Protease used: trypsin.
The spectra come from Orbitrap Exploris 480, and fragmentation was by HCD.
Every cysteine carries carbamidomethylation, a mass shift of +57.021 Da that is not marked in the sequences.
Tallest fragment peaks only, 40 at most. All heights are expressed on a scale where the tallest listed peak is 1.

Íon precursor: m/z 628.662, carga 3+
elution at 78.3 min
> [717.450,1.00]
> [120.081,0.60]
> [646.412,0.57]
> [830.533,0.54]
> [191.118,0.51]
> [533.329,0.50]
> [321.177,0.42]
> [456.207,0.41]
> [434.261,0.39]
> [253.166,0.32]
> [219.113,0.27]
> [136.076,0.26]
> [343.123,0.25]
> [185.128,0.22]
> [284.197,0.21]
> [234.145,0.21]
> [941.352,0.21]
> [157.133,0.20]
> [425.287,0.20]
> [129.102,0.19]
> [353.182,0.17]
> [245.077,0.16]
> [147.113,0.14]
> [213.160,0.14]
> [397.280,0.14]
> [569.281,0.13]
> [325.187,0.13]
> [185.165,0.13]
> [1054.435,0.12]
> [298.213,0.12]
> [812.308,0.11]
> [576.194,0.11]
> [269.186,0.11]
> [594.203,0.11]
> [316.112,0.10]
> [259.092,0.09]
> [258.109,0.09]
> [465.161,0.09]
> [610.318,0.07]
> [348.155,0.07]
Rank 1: AFEEGYDEIIAIVLSSK
Confidence: 99%
Not ruled out: none
Molecular formula: C86H134N18O29; Calculated mass: 1882.9564 Da; Measured neutral mass: 1882.964 Da; Order taken from the database: A1-F2, E4-D7
Fragment assignments:
717.450,y7
120.081,imm(F)
646.412,y6
830.533,y8
191.118,a2
533.329,y5
321.177,y3
434.261,y4
219.113,b2
136.076,imm(Y)
185.128,int(IA)
284.197,int(AIV)
234.145,y2
941.352,b8
157.133,int(IA-CO)
129.102,y1-H2O
245.077,int(DE)
147.113,y1
213.160,int(IV)
397.280,int(IAIV)
185.165,int(IV-CO)
1054.435,b9
298.213,int(IIA)
812.308,b7
316.112,int(EEG)
259.092,int(EE)
465.161,int(EGYD)
348.155,b3